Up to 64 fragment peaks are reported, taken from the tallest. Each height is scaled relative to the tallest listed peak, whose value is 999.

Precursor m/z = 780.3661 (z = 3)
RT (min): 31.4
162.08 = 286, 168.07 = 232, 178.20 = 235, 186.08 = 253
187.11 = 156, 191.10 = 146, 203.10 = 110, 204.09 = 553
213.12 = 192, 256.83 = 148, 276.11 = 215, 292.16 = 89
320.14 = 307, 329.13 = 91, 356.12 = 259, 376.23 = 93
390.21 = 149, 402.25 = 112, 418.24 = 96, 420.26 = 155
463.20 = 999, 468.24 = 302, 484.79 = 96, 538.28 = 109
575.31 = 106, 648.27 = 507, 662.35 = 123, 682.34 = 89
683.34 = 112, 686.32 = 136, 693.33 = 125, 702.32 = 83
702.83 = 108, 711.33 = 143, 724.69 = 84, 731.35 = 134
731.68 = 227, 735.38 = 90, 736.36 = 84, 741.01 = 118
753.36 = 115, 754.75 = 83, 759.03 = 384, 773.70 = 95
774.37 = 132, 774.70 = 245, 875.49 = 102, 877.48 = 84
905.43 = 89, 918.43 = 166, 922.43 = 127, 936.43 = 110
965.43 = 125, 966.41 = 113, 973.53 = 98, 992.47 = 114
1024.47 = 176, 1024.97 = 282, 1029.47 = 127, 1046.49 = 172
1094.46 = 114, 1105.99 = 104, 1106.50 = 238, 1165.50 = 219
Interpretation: KYSAEGEAEEAKQGM[+15.9949]FVKGYT
Assignment confidence: strong
Molecular formula: C102H155N25O36S
Monoisotopic mass: 2338.0787 Da
Error: -1.0 ppm
Labelled peaks: y4 468.24; y8 918.43; y9 1046.49; y19(2+) 1024.47; y20(2+) 1105.99; b2 292.16; b9 965.43; b10 1094.46; b11 1165.50; b13(2+) 711.33; b17(2+) 936.43; y9-17 1029.47; y19-64(2+) 992.47; b13-18(2+) 702.32; precursor-64(3+) 759.03; precursor-18(3+) 774.37; precursor-17(3+) 774.70; b13-18(2+) isotope 702.83; y19(2+) isotope 1024.97; y20(2+) isotope 1106.50

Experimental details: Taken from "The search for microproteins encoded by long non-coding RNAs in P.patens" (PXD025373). Source species: Physcomitrium patens. Sample details: material: gametophore; extract: endogenous peptides. Undigested sample; no protease applied. Spectra from Q Exactive HF, fragmentation method HCD.